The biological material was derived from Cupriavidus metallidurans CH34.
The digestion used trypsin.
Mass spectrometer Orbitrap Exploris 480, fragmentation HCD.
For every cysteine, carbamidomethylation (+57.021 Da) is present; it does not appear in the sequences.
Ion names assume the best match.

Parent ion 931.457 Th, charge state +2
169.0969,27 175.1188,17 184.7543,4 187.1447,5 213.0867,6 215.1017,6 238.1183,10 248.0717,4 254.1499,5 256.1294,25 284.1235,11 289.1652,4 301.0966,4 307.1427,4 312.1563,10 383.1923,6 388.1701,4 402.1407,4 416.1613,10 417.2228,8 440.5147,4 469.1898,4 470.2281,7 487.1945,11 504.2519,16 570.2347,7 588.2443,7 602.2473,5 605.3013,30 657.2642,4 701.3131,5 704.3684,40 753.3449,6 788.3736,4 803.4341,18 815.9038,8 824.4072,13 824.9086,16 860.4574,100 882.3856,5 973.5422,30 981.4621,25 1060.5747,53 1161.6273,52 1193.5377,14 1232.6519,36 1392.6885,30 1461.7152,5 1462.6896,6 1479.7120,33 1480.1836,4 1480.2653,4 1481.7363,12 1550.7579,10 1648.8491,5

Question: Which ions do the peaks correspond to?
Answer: int PA (169.10), y1 (175.12), int DP (213.09), b2 (215.10), int PAS-H2O (238.12), int SC (248.07), int PAS (256.13), int DPA (284.12), y2 (289.17), b3 (312.16), b4 (383.19), int PASC (416.16), y4 (417.22), b5 (470.23), int PASCA (487.19), y5 (504.25), int PASCAT (588.24), y6 (605.30), y7 (704.37), y8 (803.43), y17-NH3^2 (815.90), y17^2 (824.41), y17^2 13C (824.91), y9 (860.46), y10 (973.54), y11 (1060.57), y12 (1161.63), y13 (1232.65), y14 (1392.69), y15-H2O (1461.72), y15-NH3 (1462.69), y15 (1479.71), y16 (1550.76)

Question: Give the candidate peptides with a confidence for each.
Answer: VDPASCATSLGVVTSGANR (confident, 99%)